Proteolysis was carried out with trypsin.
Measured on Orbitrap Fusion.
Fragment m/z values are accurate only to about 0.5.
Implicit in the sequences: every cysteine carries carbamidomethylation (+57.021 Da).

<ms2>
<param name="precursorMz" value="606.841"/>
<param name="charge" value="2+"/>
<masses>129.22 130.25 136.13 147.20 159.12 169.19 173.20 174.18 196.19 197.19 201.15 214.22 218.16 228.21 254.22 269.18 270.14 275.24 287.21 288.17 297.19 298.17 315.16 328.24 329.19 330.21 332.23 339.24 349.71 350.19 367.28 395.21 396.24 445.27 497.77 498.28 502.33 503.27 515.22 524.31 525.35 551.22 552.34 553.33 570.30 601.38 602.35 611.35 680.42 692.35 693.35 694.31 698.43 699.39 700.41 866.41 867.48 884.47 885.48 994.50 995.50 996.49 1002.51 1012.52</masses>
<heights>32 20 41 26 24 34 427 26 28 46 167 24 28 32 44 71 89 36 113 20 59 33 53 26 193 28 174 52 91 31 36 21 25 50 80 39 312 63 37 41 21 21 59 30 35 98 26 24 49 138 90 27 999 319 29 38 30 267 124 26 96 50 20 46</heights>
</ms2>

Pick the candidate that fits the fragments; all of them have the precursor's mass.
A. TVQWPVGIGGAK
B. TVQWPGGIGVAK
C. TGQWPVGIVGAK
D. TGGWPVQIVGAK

(A)
For the b and y ions, the match counts are 15 for A, 11 for B, 7 for C and 5 for D.

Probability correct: 99%
Fragment assignments:
698.43 → y8
173.20 → a2
699.39 → y8 isotope
502.33 → y6
884.47 → y9
329.19 → b3
332.23 → y4
201.15 → b2
885.48 → y9 isotope
601.38 → y7
995.50 → b10
349.71 → y8(2+)
503.27 → y6 isotope
315.16 → y4-NH3
445.27 → y5
996.49 → b10 isotope
680.42 → y8-H2O
1012.52 → y10
498.28 → b4-NH3
515.22 → b4
275.24 → y3
218.16 → y2
602.35 → y7 isotope
147.20 → y1
159.12 → imm. W